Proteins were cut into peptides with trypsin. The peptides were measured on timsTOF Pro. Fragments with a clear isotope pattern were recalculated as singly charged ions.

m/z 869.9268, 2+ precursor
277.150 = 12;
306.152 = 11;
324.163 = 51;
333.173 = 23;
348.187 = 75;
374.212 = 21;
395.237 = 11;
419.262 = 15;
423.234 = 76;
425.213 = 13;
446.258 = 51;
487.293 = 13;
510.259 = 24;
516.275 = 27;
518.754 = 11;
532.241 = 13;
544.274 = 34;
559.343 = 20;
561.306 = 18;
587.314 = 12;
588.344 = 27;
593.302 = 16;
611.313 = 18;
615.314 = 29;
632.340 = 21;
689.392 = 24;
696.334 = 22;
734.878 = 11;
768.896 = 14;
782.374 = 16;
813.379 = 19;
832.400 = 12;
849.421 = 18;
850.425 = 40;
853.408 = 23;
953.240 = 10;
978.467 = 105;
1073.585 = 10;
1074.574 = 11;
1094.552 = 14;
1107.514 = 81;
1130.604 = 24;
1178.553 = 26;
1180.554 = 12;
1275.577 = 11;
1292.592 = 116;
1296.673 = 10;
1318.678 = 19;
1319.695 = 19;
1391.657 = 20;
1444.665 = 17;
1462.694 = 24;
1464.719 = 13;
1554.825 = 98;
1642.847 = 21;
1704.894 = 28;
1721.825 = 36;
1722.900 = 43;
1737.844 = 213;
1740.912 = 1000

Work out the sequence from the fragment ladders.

With m/z 869.9268 and charge 2+, the precursor has a neutral mass of 1737.839 Da.

y ladder as read from the C-terminus, with water plus a proton (19.018) as the base:
y? 374.212: +355.194 = an open gap
y? 487.293: +113.081 = L/I
y? 588.344: +101.051 = T
y? 689.392: +101.048 = T
y? 849.421: +160.029 = C(+57.02)
y? 978.467: +129.046 = E
y? 1107.514: +129.047 = E
y? 1178.553: +71.039 = A
y? 1292.592: +114.039 = N
y? 1391.657: +99.065 = V
y? 1462.694: +71.037 = A
MH+ - last y ion: 276.15 = a gap that fits L/I + Y (order open)

b series | from N-terminus | start H+ (1.007):
b2 277.150: +276.143 = a gap that fits L/I + Y (order open)
b3 348.187: +71.037 = A
b5 561.306: +213.119 = a gap that fits G + R, or N + V (order open)
b6 632.340: +71.034 = A

Sequence with mass gaps: [276.143 Da]AVNAEEC(+57.02)TTL[355.194 Da]. Each L may be isoleucine.

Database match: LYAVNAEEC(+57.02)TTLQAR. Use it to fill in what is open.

The gap of 276.143 is LY, calculated 276.147.
The gap of 355.194 is QAR, calculated 355.197.
Peptide mass: 1737.836 Da (calculated).

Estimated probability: 99%
What each peak is:
374.212: y3
487.293: y4
588.344: y5
689.392: y6
849.421: y7
425.213: y7++
978.467: y8
1107.514: y9
1178.553: y10
1292.592: y11
1391.657: y12
696.334: y12++
1462.694: y13
813.379: y14++
277.150: b2
348.187: b3
561.306: b5
632.340: b6
832.400: y7-NH3
1275.577: y11-NH3
1444.665: y13-H2O
544.274: b5-NH3
615.314: b6-NH3